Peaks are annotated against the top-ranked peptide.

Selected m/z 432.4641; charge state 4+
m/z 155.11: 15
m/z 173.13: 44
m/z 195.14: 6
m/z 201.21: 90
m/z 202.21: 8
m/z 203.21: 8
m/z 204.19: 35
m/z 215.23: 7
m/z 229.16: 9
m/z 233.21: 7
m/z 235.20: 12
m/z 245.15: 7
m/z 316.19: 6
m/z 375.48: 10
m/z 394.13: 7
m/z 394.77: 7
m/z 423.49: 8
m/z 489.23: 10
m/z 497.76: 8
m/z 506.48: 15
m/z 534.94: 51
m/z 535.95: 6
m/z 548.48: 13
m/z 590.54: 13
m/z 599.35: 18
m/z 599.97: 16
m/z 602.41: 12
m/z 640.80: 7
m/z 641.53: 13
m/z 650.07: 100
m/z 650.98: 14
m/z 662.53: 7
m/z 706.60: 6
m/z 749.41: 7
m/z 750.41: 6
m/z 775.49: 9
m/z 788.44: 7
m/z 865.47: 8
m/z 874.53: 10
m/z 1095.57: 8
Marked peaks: 204.19 (y2 +GK), 775.49 (y7), 874.53 (y8 +V), 506.48 (y9^2 +H), 534.94 (y10^2 +G), 599.35 (y11^2 +E), 650.07 (y12^2 +T), 706.60 (y13^2 +I), 201.21 (b2 +AE), 316.19 (b3 +D), 590.54 (y11-18^2), 640.80 (y12-18^2), 173.13 (a2), 497.76 (y9-18^2 or y9-17^2)
Match: AEDITEGHVNRVSDGK [near certain, 99%]
Mods: none
Bond coverage: 9 of 15
Protein match: Major tropism determinant N-terminal domain-containing protein (Ccel_1095, B8HZV4)
Position in protein: 115-130
Neutral mass: 1725.827 Da
Order not shown by the fragments: A1-E2, N10-D14, G15-K16

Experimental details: Experimental condition: organism: Ruminiclostridium cellulolyticum + Desulfovibrio vulgaris + Methanospirillum hungatei + Methanosaeta concilii; strain: H10 + Hildenborough + JF-1 + GP6; material: cells (quad-culture cell pellet); medium: modified VM medium with 10 g/L cellulose. Peptides were generated by digestion with trypsin. Fragmentation by HCD; spectra measured on LTQ Orbitrap Elite. Expect fragment mass errors of up to 0.5 m/z.